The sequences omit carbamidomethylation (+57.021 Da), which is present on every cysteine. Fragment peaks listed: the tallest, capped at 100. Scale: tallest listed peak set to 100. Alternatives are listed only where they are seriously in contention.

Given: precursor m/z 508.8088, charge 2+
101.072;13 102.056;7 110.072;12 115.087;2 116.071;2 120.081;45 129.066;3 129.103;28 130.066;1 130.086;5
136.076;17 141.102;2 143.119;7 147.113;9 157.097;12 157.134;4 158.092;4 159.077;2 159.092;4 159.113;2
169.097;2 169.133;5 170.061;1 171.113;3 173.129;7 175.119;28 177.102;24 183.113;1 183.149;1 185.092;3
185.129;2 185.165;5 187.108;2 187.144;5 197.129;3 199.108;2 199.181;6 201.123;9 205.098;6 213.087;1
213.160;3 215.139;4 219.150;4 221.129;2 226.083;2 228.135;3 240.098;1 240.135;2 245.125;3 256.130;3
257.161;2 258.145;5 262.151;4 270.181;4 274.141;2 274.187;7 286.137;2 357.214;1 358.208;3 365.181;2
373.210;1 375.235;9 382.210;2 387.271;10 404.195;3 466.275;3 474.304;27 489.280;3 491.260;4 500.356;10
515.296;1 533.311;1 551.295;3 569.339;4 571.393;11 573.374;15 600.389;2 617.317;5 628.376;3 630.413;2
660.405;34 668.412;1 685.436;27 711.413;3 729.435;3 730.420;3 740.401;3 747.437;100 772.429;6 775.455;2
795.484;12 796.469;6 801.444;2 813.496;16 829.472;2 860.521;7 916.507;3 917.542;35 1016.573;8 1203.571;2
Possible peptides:
1. VGISSVVLSR, 0.99
Molecular formula: C44H81N13O14 | Calculated mass: 1015.6026 Da | Error: +0.4 ppm | Matched intensity: 49% | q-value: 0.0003 | Source protein: CCR4-NOT transcription complex subunit 11 (Tb08.26N11.430, Q581Y6) | Position in protein: 295-304 | Neutral mass: 1015.603 Da | Residues whose order the peaks leave open: none
Labelled peaks: 175.119 is y1, 262.151 is y2, 375.235 is y3, 474.304 is y4, 573.374 is y5, 660.405 is y6, 747.437 is y7, 860.521 is y8, 917.542 is y9, 157.097 is b2, 270.181 is b3, 357.214 is b4, 158.092 is y1-NH3, 245.125 is y2-NH3, 358.208 is y3-NH3, 129.103 is a2, 143.119 is int(GI-CO), 159.113 is int(SV-CO), 169.097 is int(SV-H2O), 171.113 is int(GI), 173.129 is int(IS-CO), 183.113 is int(IS-H2O), 185.165 is int(VL-CO), 187.108 is int(SV), 201.123 is int(IS), 213.160 is int(VL), 240.135 is int(GIS-H2O), 256.130 is int(SSV-H2O), 258.145 is int(GIS), 274.141 is int(SSV), 373.210 is int(SSVV)

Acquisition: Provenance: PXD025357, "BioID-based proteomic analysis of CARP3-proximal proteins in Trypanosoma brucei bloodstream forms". Species: Trypanosoma brucei. Experimental condition: material: cells; time: bloodstream form. Proteins were digested with trypsin. Source instrument: Q Exactive. Charge deconvolution was applied to those fragments whose charge was readable.